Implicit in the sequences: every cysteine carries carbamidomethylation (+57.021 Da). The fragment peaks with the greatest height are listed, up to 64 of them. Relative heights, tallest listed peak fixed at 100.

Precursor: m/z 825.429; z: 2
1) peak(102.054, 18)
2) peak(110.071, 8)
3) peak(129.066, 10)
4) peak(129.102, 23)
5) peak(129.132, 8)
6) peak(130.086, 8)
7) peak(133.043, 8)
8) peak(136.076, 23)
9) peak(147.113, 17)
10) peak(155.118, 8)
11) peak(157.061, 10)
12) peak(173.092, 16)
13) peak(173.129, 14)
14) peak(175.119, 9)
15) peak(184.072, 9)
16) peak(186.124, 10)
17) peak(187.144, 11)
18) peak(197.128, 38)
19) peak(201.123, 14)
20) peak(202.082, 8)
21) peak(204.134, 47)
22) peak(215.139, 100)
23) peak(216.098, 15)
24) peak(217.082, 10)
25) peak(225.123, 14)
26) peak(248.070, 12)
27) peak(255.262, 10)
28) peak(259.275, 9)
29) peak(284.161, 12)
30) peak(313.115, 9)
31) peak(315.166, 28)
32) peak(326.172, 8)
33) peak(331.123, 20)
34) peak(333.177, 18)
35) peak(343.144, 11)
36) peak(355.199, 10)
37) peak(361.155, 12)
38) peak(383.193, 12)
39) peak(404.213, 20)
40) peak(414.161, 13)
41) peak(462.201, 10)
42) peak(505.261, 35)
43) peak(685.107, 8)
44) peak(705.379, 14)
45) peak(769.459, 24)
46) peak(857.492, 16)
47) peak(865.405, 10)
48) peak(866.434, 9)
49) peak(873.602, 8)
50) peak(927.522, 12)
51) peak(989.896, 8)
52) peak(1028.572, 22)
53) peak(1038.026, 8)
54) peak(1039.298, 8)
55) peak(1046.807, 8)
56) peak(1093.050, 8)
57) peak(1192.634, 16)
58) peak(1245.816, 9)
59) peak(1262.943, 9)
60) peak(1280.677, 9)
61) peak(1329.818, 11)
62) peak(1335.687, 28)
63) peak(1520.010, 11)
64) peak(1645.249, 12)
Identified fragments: y1+ +R 175.119; y7+ 769.459; y9+ +AS 927.522; y10+ +T 1028.572; y13+ +GSY 1335.687; b3+ +GGS 202.082; b4+ +I 315.166; b3-H2O+ 184.072; imm(E) 102.054; imm(Y) 136.076
Proposed sequence: GGSIGSYTASPGVEVIR (good)
PTMs: none
Chemical formula: C71H116N20O25
Calculated mass: 1648.8420 Da
Intensity explained: 18%
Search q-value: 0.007
Organism: Mytilus galloprovincialis
Order taken from the database: G1-S3, G5-Y7, A9-S10, P11-I16

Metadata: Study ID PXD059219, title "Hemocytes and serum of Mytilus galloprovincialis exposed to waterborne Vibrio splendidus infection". Source organism: Mytilus galloprovincialis. The sample: run type: fraction series; material: hemocytes; tmt mix: 5 control and 5 Vibrio splendidus infected pools; fraction: high pH fraction 1. The protein sample was treated with trypsin for digestion. Acquisition was done on LTQ Orbitrap Elite.